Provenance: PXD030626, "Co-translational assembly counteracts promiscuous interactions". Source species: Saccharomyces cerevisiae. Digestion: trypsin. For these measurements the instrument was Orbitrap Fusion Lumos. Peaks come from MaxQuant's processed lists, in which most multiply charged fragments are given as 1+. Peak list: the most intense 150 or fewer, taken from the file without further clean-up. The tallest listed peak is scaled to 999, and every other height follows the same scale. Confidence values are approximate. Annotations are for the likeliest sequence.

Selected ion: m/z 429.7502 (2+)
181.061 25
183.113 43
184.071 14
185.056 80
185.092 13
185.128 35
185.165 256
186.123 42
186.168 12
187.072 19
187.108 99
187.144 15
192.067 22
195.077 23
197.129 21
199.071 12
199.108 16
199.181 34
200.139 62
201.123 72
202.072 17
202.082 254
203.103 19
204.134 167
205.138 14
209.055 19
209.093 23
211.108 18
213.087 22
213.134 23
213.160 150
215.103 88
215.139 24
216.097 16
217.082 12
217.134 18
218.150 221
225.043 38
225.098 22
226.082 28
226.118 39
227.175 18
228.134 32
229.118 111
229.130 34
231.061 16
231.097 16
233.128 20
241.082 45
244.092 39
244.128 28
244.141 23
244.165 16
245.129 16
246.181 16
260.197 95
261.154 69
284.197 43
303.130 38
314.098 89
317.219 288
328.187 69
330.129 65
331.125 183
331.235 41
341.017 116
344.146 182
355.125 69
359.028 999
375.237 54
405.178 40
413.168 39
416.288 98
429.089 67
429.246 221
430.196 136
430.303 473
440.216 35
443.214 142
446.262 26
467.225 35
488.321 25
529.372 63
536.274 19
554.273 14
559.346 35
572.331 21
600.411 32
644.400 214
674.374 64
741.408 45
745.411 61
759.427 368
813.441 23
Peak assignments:
| m/z | ion |
|---|---|
| 204.134 | y2 +GK |
| 317.219 | y3 +L |
| 416.288 | y4 +V |
| 529.372 | y5 +L |
| 644.400 | y6 +D |
| 759.427 | y7 +D |
| 215.103 | b2 +VD |
| 330.129 | b3 +D |
| 443.214 | b4 +L |
| 186.123 | y2-18 |
| 741.408 | y7-18 |
| 187.108 | a2 |
| 328.187 | DLV internal |
| 344.146 | DDL internal |
| 205.138 | y2 13C |
Top candidate: VDDLVLGK
Estimated probability: 0.99
Other possibilities: nothing close
Formula: C38H67N9O13
Theoretical neutral mass: 857.4858 Da
Precursor error: +0.0 ppm
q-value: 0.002
Taxon: Saccharomyces cerevisiae
Neutral mass: 857.486 Da
Order not fixed by the main ion series: G7-K8